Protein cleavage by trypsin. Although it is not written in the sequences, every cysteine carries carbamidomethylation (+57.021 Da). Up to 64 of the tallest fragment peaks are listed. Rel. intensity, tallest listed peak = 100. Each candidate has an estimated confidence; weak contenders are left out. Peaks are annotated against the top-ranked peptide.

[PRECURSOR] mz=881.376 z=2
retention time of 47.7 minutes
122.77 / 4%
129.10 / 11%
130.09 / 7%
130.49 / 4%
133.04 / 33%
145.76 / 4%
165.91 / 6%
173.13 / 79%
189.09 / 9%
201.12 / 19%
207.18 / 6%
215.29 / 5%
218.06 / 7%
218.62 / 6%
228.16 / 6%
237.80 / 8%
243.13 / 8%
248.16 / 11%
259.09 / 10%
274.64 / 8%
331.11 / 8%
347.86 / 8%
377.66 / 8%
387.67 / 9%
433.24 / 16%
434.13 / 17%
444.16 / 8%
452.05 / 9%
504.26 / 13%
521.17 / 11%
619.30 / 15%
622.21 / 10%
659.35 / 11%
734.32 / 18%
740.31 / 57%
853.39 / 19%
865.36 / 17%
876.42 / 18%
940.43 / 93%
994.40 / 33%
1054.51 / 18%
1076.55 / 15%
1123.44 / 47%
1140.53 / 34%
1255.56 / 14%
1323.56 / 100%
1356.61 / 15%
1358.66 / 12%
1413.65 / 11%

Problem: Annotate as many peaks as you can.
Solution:
- y_2 +TK, 248.16
- y_4 +NA, 433.24
- y_6 +CM[+15.9949], 740.31
- y_7 +L, 853.39
- y_8 +S, 940.43
- y_10 +SL, 1140.53
- y_11 +D, 1255.56
- y_12 +T, 1356.61
- y_13 +G, 1413.65
- b_2 +TS, 189.09
- b_6, 622.21
- y_1-H2O, 129.10
- y_1-NH3, 130.09
- y_8-CH4SO, 876.42
- b_3-H2O, 331.11
- internal CGTD, 434.13
- immonium C(cam), 133.04

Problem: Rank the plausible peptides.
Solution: TSCGTDSLSLCM[+15.9949]NATK
P(correct): 99%

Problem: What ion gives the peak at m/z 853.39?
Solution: m/z 853.39 is assigned as y_7, that is, the last 7 residues (LCMNATK), charge 1+.

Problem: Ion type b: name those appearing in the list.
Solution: b2 and b6.

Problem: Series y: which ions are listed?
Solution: y2, y4, y6, y7, y8, y10, y11, y12 and y13.

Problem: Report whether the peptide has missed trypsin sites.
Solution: Missed sites: 0.